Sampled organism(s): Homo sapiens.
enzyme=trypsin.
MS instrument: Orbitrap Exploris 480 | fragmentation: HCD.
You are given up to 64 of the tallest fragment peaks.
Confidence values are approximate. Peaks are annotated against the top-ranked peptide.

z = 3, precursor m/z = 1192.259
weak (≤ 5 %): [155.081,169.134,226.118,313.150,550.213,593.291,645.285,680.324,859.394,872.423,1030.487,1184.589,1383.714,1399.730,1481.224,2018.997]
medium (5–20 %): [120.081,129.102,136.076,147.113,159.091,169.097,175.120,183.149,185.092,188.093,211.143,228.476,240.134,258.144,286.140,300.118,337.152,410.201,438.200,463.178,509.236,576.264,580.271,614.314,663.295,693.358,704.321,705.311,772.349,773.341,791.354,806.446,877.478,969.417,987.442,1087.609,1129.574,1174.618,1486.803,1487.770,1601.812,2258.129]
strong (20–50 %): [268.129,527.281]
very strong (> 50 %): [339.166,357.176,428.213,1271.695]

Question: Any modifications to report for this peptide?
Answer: Yes, acetylation on the N-terminus.

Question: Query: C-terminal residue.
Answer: Lysine (K).

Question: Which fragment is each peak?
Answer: 129.102 y1-H2O, 136.076 imm Y, 147.113 y1, 169.097 internal PA, 183.149 internal PL-CO, 185.092 b2, 211.143 internal PL, 226.118 internal QP, 240.134 internal PAA, 258.144 a3, 268.129 b3-H2O, 286.140 b3, 300.118 internal PSD, 313.150 internal SQP, 337.152 y3, 339.166 b4-H2O, 357.176 b4, 410.201 b5-H2O, 428.213 b5, 438.200 y4, 463.178 internal PSDY, 509.236 y5, 527.281 b6, 576.264 internal PSDYL, 580.271 y6, 614.314 b7, 693.358 y7, 704.321 internal PSDYLQ, 806.446 y8, 877.478 y9, 1087.609 y11, 1129.574 y23 2+, 1184.589 y24-H2O 2+, 1271.695 y13, 1481.224 y29 2+, 1486.803 y15, 1601.812 y16, 2018.997 y20, 2258.129 y23

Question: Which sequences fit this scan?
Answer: (+42.01)-AATAAVSPSDYLQPAASTTQDSQPSPLALLAATCSK, very strong, 99%

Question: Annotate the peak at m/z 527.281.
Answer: For m/z 527.281, the assignment is b6: the first 6 residues (AATAAV), charge 1+.

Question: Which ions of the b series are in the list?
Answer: b2, b3, b4, b5, b6 and b7.